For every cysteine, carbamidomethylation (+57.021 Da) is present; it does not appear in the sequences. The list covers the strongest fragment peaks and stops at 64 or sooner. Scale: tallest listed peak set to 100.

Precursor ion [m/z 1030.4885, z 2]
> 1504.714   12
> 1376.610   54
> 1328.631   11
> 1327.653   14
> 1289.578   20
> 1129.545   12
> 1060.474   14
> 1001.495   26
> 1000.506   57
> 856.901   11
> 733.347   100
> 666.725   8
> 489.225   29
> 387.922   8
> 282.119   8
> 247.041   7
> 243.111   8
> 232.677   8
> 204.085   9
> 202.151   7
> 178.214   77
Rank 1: LAENQKSCEPAVPFPCGR
ID confidence: 90%
Other possibilities: n/a
Precursor error: +0.4 ppm; Explained intensity: 61%; Bond coverage: 7 of 17; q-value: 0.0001; Protein match: Coagulation factor IX (F9, F7G6J5); Residues: 163-180; Species: Macaca mulatta; Neutral mass: 2058.962 Da
Fragment ions: 733.35 = y(6); 1000.51 = y(9); 1376.61 = y(12); 489.23 = y(4); 1289.58 = y(11); 1060.47 = b(9); 1129.55 = y(10); 1504.71 = y(13); 243.11 = int(NQ)

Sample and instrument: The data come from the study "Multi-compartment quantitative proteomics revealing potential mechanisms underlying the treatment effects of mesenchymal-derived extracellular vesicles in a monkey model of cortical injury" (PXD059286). The sample was obtained from Macaca mulatta. Conditions of this sample: material: depleted plasma; health: cortical injury of primary motor cortex; time: 14 days after injury (before second infusion). Protease: trypsin. Acquisition details: instrument Orbitrap Fusion Lumos, fragmentation HCD.